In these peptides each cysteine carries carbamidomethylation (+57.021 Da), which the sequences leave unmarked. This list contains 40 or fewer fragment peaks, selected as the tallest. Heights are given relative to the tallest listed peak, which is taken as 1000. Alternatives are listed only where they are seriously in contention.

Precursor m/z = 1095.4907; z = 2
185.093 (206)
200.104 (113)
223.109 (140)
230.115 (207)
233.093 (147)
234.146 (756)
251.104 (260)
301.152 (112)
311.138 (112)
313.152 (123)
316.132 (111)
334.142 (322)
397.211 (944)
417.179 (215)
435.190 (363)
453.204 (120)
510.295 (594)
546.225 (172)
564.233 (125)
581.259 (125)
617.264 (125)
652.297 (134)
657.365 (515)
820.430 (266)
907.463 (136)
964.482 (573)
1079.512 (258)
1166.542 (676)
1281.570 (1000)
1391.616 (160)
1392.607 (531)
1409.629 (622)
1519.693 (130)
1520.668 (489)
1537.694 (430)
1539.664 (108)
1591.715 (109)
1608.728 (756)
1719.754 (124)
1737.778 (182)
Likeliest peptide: YSTTQAQQDSDGSYFLYSK isolated at M+1, probability 90%
Modifications: none; Formula: C96H137N23O36; Intensity explained: 88%; Bonds covered: 15 of 18; Order taken from the database: Y1-S2, S18-K19
Peak identities: 1281.570 (y11) | 397.211 (y3) | 1608.728 (y14) | 234.146 (y2) | 1166.542 (y10) | 1409.629 (y12) | 510.295 (y4) | 964.482 (y8) | 1392.607 (y12-NH3) | 657.365 (y5) | 1520.668 (y13-NH3) | 1537.694 (y13) | 435.190 (b4-H2O) | 334.142 (b3-H2O) | 820.430 (y6) | 251.104 (b2) | 1079.512 (y9) | 230.115 (int. TQ) | 1391.616 (y12-H2O) | 233.093 (b2-H2O) | 223.109 (a2) | 907.463 (y7) | 652.297 (b6) | 581.259 (b5) | 564.233 (b5-NH3) | 1719.754 (y15-NH3) | 453.204 (b4) | 200.104 (int. QA) | 301.152 (int. TQA) | 1591.715 (y14-NH3)

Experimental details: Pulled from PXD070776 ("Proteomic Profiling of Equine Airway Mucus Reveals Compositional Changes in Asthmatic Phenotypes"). The sample material stems from Equus caballus. Conditions of this sample: material: airway mucus from bronchoalveolar lavage fluid; extract: Alcian Blue precipitated mucus pellet, FASP tryptic digest. Digestion protease: trypsin. The peptide ions were fragmented by HCD; the mass spectrometer was Q Exactive HF.